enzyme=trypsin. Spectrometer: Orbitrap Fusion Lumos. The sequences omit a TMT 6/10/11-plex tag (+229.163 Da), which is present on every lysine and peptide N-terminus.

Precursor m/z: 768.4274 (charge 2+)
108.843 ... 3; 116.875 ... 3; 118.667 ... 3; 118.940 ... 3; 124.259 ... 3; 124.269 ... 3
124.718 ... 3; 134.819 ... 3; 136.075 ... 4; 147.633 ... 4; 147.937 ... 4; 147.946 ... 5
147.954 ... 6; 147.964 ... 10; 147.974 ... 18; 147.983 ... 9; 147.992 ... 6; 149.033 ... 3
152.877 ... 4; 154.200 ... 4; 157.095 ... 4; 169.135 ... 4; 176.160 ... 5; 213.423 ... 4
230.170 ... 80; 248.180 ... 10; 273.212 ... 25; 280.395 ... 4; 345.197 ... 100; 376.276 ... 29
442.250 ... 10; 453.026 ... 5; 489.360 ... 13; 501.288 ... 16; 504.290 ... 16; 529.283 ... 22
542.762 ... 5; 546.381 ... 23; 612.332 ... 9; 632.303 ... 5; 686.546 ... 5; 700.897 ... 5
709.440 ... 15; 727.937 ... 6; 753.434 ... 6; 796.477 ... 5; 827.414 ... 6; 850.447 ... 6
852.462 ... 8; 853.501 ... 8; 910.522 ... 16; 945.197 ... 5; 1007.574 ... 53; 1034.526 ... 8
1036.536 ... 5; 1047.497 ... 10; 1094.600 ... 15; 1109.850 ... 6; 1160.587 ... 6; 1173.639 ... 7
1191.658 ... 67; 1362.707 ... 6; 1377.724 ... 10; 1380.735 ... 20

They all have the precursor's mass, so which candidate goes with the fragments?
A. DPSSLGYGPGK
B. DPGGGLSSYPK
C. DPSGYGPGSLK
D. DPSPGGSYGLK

Candidate D: DPSPGGSYGLK. Matched b and y fragment ions: 9 for A, 6 for B, 11 for C and 17 for D.

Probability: 99%
Assignments: imm(Y) 136.075 | whole tag 230.170 | b1 345.197 | y1 376.276 | b2 442.250 | y2 489.360 | a3 501.288 | y8++ 504.290 | b3 529.283 | y3 546.381 | y4 709.440 | y5 796.477 | b7 827.414 | y6 853.501 | y7 910.522 | y8 1007.574 | b9 1047.497 | y9 1094.600 | b10 1160.587 | y10-H2O 1173.639 | y10 1191.658